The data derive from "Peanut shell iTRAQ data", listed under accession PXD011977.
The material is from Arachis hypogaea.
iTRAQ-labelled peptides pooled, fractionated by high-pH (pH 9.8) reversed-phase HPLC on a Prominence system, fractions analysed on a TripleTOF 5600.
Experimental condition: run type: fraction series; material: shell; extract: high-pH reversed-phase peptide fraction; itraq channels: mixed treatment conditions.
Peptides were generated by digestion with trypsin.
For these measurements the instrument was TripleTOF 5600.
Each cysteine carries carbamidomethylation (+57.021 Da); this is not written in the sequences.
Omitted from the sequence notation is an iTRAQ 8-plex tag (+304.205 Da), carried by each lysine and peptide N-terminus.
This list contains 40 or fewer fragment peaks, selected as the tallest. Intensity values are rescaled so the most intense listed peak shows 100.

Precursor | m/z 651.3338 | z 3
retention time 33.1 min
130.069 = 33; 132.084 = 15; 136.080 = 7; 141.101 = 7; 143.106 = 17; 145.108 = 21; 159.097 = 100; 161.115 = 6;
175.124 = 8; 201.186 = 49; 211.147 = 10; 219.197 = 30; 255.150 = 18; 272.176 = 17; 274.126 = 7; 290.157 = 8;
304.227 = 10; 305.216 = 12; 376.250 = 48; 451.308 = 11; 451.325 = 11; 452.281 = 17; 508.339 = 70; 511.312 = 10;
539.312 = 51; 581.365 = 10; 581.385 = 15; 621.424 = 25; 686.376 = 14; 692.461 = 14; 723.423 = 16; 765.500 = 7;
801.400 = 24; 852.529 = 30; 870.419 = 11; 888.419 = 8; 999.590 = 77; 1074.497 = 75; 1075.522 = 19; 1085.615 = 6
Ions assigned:
- 451.325: y1 +K
- 508.339: y2 +G
- 621.424: y3 +L
- 692.461: y4 +A
- 376.250: b1 +A
- 539.312: b2 +Y
- 686.376: b3 +F
- 801.400: b4 +D
- 1074.497: b7 +SAD
- 870.419: b5-H2O
- 511.312: a2
First choice: AYFDSADWALGK
Confidence in the match: almost certain, 99%
Calculated mass: 1951.0301 Da; Error: -25.9 ppm; Explained intensity: 37%; Backbone bonds with an ion: 9 of 11; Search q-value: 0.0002; Order not fixed by the main ion series: S5-D7